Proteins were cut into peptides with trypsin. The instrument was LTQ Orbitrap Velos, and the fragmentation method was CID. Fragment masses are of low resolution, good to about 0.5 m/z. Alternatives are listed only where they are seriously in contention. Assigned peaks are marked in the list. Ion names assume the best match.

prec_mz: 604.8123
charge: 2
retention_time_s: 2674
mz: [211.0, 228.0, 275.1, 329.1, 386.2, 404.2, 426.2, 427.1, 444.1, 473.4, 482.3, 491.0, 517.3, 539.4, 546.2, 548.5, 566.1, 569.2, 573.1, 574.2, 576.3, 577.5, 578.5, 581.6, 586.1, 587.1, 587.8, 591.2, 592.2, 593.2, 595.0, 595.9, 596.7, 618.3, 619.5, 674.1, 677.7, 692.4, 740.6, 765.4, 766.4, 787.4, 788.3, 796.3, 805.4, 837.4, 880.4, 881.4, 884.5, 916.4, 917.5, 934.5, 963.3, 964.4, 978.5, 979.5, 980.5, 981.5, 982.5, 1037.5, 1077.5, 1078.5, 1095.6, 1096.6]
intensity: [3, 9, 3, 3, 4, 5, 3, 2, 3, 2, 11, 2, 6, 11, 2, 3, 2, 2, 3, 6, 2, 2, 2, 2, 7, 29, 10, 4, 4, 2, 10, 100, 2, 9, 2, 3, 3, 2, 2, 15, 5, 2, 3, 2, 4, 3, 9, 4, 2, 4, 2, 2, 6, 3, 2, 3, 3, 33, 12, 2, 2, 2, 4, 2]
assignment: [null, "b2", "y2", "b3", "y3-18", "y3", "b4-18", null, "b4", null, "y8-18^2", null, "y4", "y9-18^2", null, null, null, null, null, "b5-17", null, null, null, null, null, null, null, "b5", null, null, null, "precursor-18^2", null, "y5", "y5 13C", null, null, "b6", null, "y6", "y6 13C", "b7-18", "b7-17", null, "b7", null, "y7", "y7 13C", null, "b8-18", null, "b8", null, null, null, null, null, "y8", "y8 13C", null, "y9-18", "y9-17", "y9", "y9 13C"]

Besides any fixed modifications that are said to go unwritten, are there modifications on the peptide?
No, nothing to report.

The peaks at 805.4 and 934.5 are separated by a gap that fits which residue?
The gap amounts to 129.1; the matching residue is glutamate (E) at residue mass 129.0.

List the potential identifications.
INTDFTLEQK
Reliability: very high

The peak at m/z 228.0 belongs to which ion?
Ion: b2. m/z: 228.0. Corresponds to the first 2 residues (IN), charge 1+.

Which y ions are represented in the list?
y2, y3, y4, y5, y6, y7, y8 and y9.

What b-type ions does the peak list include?
b2, b3, b4, b5, b6, b7 and b8.

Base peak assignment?
What appears at m/z 595.9 is precursor-18^2, namely the whole peptide after loss of water.